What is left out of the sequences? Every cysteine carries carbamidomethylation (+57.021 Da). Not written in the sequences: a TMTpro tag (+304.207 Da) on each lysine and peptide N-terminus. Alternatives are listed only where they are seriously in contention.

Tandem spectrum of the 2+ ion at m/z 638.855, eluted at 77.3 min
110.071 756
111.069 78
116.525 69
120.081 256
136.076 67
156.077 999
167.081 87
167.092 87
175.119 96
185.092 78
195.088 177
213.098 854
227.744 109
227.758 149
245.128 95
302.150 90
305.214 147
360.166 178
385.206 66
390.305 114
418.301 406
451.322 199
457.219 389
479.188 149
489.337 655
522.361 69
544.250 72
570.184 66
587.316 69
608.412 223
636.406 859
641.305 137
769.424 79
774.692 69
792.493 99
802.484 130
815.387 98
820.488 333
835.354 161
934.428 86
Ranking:
1. LAFPSPFGH 99%
Monoisotopic mass: 1275.6936 Da
Cleavages seen: 8 of 8
Organism: Homo sapiens
Order taken from the database: none
Peak assignments:
| m/z | ion |
|---|---|
| 156.077 | y1 |
| 636.406 | b3 |
| 213.098 | y2 |
| 110.071 | immonium H |
| 489.337 | b2 |
| 418.301 | b1 |
| 457.219 | y4 |
| 820.488 | b5 |
| 120.081 | immonium F |
| 608.412 | a3 |
| 360.166 | y3 |
| 195.088 | y2-H2O |
| 305.214 | whole tag |
| 641.305 | y6 |
| 802.484 | b5-H2O |
| 390.305 | a1 |
| 792.493 | a5 |
| 245.128 | int. FP |
| 302.150 | int. PFG |
| 167.081 | int. PS-H2O |
| 185.092 | int. PS |
| 544.250 | y5 |

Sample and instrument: Biological source: Homo sapiens. Recorded for this sample: material: cells. Cleaved with trypsin. Peptides were fragmented with HCD.